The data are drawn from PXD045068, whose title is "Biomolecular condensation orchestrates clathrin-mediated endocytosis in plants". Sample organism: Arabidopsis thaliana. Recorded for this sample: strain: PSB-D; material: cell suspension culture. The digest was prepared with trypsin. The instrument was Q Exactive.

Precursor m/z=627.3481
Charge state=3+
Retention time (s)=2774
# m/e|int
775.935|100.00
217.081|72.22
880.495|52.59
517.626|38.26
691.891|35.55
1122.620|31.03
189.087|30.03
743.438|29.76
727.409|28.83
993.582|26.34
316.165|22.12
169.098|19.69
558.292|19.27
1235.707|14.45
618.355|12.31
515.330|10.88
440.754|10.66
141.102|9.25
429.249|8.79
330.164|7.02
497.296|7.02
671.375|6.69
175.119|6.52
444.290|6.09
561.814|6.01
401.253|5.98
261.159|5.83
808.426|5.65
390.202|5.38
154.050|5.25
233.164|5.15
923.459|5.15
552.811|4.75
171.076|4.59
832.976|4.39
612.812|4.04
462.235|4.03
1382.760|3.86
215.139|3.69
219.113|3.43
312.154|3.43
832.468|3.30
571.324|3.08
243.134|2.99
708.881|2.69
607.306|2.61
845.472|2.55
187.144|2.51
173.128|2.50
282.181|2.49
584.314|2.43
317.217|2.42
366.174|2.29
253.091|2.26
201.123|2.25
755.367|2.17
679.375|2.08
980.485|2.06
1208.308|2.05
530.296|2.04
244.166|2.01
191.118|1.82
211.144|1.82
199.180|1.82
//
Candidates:
* SEIPAFLEIHDIAGLVR: 99%
Modified residues: none
Chemical formula: C86H138N22O25
Calculated monoisotopic mass: 1879.0203 Da
Mass error: +1.1 ppm
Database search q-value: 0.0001
Protein's organism: Arabidopsis thaliana
Order not fixed by the main ion series: S1-E2, D11-I12, G14-V16
Assignments: {"141.102": "internal PA-CO", "169.098": "internal PA", "175.119": "y1", "189.087": "a2", "191.118": "internal AF-CO", "211.144": "internal IP", "215.139": "internal EI-CO", "217.081": "b2", "219.113": "internal AF", "233.164": "internal FL-CO", "243.134": "internal EI", "253.091": "internal HD", "261.159": "internal FL", "282.181": "internal IPA", "312.154": "b3-H2O", "316.165": "internal PAF", "330.164": "b3", "366.174": "internal IHD", "390.202": "internal FLE", "429.249": "internal IPAF", "440.754": "y8^2", "444.290": "y4", "497.296": "y9^2", "515.330": "y5", "517.626": "y14^3", "552.811": "y10-H2O^2", "558.292": "internal PAFLE", "561.814": "y10^2", "618.355": "y11^2", "671.375": "internal PAFLEI", "691.891": "y12^2", "727.409": "y13^2", "743.438": "y7", "775.935": "y14^2", "832.468": "y15^2", "832.976": "y15^2 iso1", "880.495": "y8", "993.582": "y9", "1122.620": "y10", "1235.707": "y11", "1382.760": "y12"}